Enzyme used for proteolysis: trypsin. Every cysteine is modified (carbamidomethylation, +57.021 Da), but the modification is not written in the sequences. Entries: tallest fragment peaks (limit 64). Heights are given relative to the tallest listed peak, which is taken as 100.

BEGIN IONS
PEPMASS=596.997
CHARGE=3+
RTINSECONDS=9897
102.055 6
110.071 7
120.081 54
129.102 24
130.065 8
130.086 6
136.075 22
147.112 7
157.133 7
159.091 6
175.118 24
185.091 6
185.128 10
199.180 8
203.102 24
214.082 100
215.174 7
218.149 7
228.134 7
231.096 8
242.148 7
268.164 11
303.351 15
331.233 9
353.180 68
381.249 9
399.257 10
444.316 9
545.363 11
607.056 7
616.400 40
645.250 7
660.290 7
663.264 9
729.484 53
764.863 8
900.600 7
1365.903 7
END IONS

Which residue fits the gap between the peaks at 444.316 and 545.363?
With a residue mass of 101.048, threonine (T) matches the gap of 101.047.

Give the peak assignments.
147.112 [y1], 218.149 [y2], 331.233 [y3], 444.316 [y4], 545.363 [y5], 616.400 [y6], 729.484 [y7], 231.096 [b2], 663.264 [b6], 129.102 [y1-H2O], 130.086 [y1-NH3], 645.250 [b6-H2O], 203.102 [a2], 399.257 [internal-LIAT], 102.055 [imm(E)]

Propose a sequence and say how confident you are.
TEETMALNGLIATILAK
Probability correct: 99%
Alternative assignments: n/a

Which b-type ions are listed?
b2 and b6.

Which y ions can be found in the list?
y1, y2, y3, y4, y5, y6 and y7.

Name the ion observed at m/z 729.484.
The peak at m/z 729.484 belongs to y7, i.e. the last 7 residues (IATILAK), charge 1+.

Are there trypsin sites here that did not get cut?
No site was missed.